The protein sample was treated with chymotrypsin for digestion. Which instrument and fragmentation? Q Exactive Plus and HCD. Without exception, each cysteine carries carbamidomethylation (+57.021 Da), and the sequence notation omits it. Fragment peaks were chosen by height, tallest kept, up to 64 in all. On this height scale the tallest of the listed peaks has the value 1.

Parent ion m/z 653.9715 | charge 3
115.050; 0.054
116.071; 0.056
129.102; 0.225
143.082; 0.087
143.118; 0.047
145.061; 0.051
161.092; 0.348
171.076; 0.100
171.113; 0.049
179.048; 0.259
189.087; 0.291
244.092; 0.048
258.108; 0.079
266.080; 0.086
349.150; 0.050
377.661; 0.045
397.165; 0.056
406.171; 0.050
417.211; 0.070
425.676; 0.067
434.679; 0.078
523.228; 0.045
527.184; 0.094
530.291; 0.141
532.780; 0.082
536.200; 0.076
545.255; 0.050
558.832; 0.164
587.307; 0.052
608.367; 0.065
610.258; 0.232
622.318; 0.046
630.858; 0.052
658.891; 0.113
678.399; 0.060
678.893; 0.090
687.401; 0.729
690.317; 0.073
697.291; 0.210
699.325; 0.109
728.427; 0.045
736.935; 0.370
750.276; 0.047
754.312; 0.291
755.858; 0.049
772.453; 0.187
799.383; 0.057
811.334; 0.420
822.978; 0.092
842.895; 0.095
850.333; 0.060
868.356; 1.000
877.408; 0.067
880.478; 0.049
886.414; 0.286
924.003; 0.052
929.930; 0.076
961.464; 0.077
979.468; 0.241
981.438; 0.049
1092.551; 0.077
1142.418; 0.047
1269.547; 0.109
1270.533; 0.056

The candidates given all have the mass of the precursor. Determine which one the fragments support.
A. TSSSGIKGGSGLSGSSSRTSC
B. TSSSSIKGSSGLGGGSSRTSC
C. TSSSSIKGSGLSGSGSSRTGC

B.

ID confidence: 99%
What each peak is: 179.048 [y1] | 266.080 [y2] | 523.228 [y4] | 610.258 [y5] | 697.291 [y6] | 349.150 [y6²⁺] | 754.312 [y7] | 377.661 [y7²⁺] | 811.334 [y8] | 406.171 [y8²⁺] | 868.356 [y9] | 434.679 [y9²⁺] | 981.438 [y10] | 1269.547 [y14] | 699.325 [y15²⁺] | 799.383 [y17²⁺] | 842.895 [y18²⁺] | 886.414 [y19²⁺] | 929.930 [y20²⁺] | 189.087 [b2] | 979.468 [b11] | 1092.551 [b12] | 397.165 [y8-H2O²⁺] | 425.676 [y9-H2O²⁺] | 690.317 [y15-H2O²⁺] | 877.408 [y19-H2O²⁺] | 171.076 [b2-H2O] | 258.108 [b3-H2O] | 545.255 [b6-H2O] | 961.464 [b11-H2O] | 161.092 [a2] | 115.050 [internal-GG] | 143.118 [internal-GL-CO] | 145.061 [internal-GS] | 171.113 [internal-GL]